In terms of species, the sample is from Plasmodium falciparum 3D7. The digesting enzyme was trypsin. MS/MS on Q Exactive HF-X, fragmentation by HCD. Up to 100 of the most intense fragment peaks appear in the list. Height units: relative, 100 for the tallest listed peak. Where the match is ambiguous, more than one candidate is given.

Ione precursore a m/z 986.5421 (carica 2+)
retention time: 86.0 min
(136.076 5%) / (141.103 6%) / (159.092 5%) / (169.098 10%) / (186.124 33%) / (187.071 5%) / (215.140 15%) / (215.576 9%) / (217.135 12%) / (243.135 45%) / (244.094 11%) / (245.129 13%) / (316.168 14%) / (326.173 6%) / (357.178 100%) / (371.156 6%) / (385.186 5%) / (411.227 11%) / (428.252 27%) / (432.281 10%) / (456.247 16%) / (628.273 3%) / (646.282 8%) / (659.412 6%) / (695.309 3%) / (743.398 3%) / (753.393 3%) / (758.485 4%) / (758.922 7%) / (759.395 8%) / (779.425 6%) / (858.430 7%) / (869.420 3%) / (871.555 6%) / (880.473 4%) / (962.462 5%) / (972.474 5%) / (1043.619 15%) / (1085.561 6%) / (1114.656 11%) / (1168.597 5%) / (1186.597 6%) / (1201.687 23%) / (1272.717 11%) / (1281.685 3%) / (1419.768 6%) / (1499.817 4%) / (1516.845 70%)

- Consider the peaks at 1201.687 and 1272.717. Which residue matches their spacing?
  Taking the difference yields 71.030, in agreement with alanine (A), residue mass 71.037.

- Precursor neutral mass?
  That works out to 1971.070 Da: (m/z − 1.00728) × 2.

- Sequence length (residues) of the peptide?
  Residue count: 19.

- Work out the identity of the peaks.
  215.140: a2 | 217.135: internal PF-CO | 243.135: b2 | 244.094: internal EN | 245.129: internal PF | 316.168: internal PFA | 357.178: b3 | 428.252: a4 | 432.281: y4 | 456.247: b4 | 659.412: y6 | 753.393: b7-H2O | 758.485: y7 | 758.922: y15^2 | 858.430: b8 | 871.555: y8 | 1043.619: y10 | 1114.656: y11 | 1201.687: y12 | 1272.717: y13 | 1419.768: y14 | 1499.817: y15-NH3 | 1516.845: y15

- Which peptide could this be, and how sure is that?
  IENVPFASAGDIVNITIAK
Certainty: 99%
Other possibilities: -

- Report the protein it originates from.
  GTP-binding translation elongation factor tu family protein, putative (PF3D7_0715600, Q8IBU4), residues 408 to 426.

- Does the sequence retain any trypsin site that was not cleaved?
  None.

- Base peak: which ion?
  The peak at m/z 357.178 comes from b3, that is, the first 3 residues (IEN), charge 1+.